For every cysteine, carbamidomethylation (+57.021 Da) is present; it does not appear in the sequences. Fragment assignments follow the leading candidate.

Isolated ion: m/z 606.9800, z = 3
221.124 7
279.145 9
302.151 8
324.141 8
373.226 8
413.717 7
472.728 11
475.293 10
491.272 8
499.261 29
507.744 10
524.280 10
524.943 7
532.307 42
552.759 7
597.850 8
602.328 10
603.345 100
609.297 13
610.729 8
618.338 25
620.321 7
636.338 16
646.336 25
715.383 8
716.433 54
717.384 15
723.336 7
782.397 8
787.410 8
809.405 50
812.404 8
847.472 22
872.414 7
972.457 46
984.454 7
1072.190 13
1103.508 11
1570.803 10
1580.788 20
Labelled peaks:
603.345: y6
716.433: y7
809.405: b6
972.457: b7
532.307: y5
499.261: b4
618.338: a5
646.336: b5
847.472: y8
717.384: y12 2+
1103.508: b8
1570.803: y13
475.293: y4
221.124: a2
Sequence: TFHIFYYMIAGAKEK (0.99)
Modifications: none | Elemental formula: C88H127N19O21S | Theoretical neutral mass: 1817.9175 Da | Precursor mass error: +0.4 ppm | Matched intensity: 65% | Protein: Myosin-11 (MYH11, P35749) | Protein positions: 280-294

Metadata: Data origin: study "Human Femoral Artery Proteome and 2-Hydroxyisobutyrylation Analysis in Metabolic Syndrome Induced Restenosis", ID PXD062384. Organism(s): Homo sapiens. Digestion enzyme: trypsin. Measurements were performed with timsTOF Pro as the instrument. Multiply charged fragments may be listed at their singly charged m/z, since the data were charge-deconvoluted.